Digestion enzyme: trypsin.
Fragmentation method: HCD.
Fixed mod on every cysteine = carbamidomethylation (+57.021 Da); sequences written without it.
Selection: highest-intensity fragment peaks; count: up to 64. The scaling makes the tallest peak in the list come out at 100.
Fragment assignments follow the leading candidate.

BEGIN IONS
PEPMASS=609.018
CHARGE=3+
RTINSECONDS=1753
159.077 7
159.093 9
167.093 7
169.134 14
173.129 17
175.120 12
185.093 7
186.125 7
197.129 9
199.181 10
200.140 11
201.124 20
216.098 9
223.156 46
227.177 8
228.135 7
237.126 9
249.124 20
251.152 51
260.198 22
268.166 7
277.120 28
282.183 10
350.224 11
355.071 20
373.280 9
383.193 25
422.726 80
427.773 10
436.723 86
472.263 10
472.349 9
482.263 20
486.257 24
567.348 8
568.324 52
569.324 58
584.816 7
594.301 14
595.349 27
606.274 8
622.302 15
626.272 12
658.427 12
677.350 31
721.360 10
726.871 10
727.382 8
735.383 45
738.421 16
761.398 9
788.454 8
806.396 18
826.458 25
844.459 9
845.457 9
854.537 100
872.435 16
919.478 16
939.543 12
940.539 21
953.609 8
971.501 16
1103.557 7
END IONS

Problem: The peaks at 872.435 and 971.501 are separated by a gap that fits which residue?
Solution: The gap comes to 99.066. The residue that fits is valine (V), residue mass 99.068.

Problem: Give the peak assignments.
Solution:
mz,ion
169.134,int. VP-CO
197.129,int. VP
199.181,int. LI-CO
223.156,a2
227.177,int. LI
251.152,b2
260.198,y2
268.166,int. PVA
350.224,b3
373.280,y3
383.193,int. PVAD
427.773,y8^2
436.723,b8^2
472.349,y4
482.263,int. PVADV
486.257,b9^2
595.349,int. PVADVL
677.350,b13^2
726.871,b14^2
735.383,b7
738.421,y14^2
854.537,y8
872.435,b8
953.609,y9
971.501,b9

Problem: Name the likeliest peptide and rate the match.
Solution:
1. HLVAQEGHVPVADVLIK (0.99)